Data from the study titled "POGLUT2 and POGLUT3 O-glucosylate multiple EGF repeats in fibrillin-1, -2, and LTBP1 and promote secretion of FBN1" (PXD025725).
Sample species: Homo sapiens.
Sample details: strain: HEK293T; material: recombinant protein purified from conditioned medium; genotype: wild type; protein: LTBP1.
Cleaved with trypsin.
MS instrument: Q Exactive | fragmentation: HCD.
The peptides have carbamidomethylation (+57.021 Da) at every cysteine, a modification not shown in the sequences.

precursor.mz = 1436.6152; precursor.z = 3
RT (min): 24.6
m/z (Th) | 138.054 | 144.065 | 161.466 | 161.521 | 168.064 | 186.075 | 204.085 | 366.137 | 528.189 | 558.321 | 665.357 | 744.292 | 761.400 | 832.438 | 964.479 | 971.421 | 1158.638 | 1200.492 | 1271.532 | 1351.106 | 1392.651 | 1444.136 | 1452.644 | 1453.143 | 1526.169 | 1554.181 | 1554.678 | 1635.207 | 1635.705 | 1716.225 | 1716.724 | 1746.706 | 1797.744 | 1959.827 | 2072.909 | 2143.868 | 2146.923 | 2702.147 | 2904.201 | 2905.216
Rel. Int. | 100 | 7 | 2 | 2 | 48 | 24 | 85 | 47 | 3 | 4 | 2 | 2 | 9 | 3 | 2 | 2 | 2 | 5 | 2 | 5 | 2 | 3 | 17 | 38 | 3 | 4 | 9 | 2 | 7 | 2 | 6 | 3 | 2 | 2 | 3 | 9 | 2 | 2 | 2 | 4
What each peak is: 558.321 y5+, 744.292 b5+, 971.421 b7+ +NL, 1200.492 b9+ +ND, 1271.532 b10+ +A, 1746.706 b14+, 1959.827 b16+ +NV, 2072.909 b17+ +L, 138.054 HexNAc fragment, 144.065 HexNAc fragment, 168.064 HexNAc-2H2O, 186.075 HexNAc-H2O, 204.085 HexNAc, 366.137 HexHexNAc, 528.189 Hex2HexNAc, 1452.644 Y1++, 1635.207 Y3++, 1453.143 Y1++ isotope, 1635.705 Y3++ isotope
Candidate sequences: {"KECYYNLNDASLCDNVLAPNVTK plus an N-glycan near 1607 Da; its composition is open": "90%"}
Measured neutral mass: 4306.824 Da